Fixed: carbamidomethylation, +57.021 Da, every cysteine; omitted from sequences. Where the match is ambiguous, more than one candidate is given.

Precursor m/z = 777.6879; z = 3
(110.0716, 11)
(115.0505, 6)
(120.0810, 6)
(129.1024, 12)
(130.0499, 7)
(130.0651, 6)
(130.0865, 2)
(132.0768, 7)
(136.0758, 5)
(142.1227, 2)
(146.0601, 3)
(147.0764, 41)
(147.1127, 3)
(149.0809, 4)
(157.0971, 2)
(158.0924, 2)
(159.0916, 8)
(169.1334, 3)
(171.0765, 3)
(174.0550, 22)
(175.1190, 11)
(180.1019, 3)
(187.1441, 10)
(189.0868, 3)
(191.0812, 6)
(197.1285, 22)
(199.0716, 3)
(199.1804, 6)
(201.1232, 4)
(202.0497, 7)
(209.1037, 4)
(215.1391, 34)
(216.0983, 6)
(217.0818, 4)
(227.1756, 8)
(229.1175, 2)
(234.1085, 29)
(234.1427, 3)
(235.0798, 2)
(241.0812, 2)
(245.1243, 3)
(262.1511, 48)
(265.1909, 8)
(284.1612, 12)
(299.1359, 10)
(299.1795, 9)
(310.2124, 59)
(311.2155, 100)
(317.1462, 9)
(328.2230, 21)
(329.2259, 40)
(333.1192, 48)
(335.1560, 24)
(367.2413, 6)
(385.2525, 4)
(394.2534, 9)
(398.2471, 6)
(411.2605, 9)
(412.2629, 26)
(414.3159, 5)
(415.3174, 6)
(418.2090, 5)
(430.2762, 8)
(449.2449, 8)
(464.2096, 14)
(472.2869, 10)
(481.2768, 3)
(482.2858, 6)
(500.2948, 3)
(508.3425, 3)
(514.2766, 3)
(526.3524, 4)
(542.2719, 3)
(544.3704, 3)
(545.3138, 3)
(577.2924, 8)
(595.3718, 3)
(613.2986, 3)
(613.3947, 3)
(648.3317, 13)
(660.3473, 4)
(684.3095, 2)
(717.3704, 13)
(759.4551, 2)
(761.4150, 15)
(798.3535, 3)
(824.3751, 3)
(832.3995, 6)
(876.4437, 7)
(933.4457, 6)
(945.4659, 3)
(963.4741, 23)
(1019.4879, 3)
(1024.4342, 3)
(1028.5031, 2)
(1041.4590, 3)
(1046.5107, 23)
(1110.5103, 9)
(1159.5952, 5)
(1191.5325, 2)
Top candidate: NHLTAM(ox)NWGVEETN(deam)GGMPLSR
Certainty: very likely
Elemental formula: C97H151N29O34S2 | Mass error: -0.0 ppm | Explained intensity: 14% | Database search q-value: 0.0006 | Neutral mass: 2330.042 Da
Matched peaks: 262.1511 = y2+, 717.3704 = y7+, 175.1190 = y1+, 110.0716 = immonium H, 472.2869 = y4+, 159.0916 = immonium W, 832.3995 = y8+, 933.4457 = y9+, 660.3473 = y6+, 1041.4590 = b9+, 824.3751 = y15++, 245.1243 = y2-NH3+, 798.3535 = b7+, 1024.4342 = b9-NH3+, 684.3095 = b6+, 1191.5325 = y11+, 235.0798 = b2-NH3+, 158.0924 = y1-NH3+

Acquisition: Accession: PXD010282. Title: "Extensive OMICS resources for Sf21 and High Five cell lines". Species in the dataset: Spodoptera frugiperda and Trichoplusia ni. Sample details: strain: Sf21; material: cells; extract: tryptic peptides, high pH reversed-phase prefractionated; method: MaxQuant Andromeda peak list, HCD FTMS. Digestion: trypsin. The software merged each recognised isotope cluster into one peak at charge 1.